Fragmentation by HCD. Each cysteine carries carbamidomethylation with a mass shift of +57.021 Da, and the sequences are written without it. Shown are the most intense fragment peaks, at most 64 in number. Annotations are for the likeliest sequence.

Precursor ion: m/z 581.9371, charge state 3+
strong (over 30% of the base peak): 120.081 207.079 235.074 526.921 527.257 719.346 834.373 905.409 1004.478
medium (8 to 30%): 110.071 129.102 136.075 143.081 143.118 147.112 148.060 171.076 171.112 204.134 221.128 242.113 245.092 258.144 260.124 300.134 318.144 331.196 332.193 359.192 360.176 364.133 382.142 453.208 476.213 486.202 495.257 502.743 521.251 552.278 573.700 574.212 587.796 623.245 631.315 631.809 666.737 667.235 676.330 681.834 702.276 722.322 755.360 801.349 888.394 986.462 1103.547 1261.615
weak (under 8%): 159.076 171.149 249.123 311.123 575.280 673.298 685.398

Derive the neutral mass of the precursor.
1742.789 Da, which is the difference m/z − 1.00728 multiplied by 3.

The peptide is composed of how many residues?
Number of residues: 16.

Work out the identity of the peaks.
y1 = 147.112 | y2 = 204.134 | y3 = 332.193 | y4 = 495.257 | y6 = 719.346 | y6²⁺ = 360.176 | y7 = 834.373 | y8 = 905.409 | y8²⁺ = 453.208 | y9 = 1004.478 | y9²⁺ = 502.743 | y10 = 1103.547 | y10²⁺ = 552.278 | y11²⁺ = 587.796 | y12 = 1261.615 | y12²⁺ = 631.315 | y13²⁺ = 681.834 | b2 = 235.074 | b3 = 382.142 | y1-H2O = 129.102 | y9-H2O = 986.462 | b2-CH4SO = 171.076 | b3-CH4SO = 318.144 | b3-H2O = 364.133 | b6-H2O = 623.245 | b7-CH4SO = 676.330 | b7-H2O = 722.322 | a2 = 207.079 | AV-CO internal = 143.118 | SA internal = 159.076 | AV internal = 171.112 | FT-CO internal = 221.128 | TSA-H2O internal = 242.113 | FT internal = 249.123 | SAV internal = 258.144 | TSA internal = 260.124 | TSAV internal = 359.192 | imm. H = 110.071 | imm. F = 120.081 | imm. Y = 136.075

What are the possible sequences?
M(+15.99)SFTSAVVADSHYQGK (prob. 99%)

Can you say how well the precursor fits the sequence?
The calculated m/z is 581.9384, so the error is -2.2 ppm.

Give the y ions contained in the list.
y1, y2, y3, y4, y6, y7, y8, y9, y10, y11, y12 and y13.

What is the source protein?
Zinc finger matrin-type protein 4 (ZMAT4, Q9H898), residues 82 to 97.

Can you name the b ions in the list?
b2 and b3.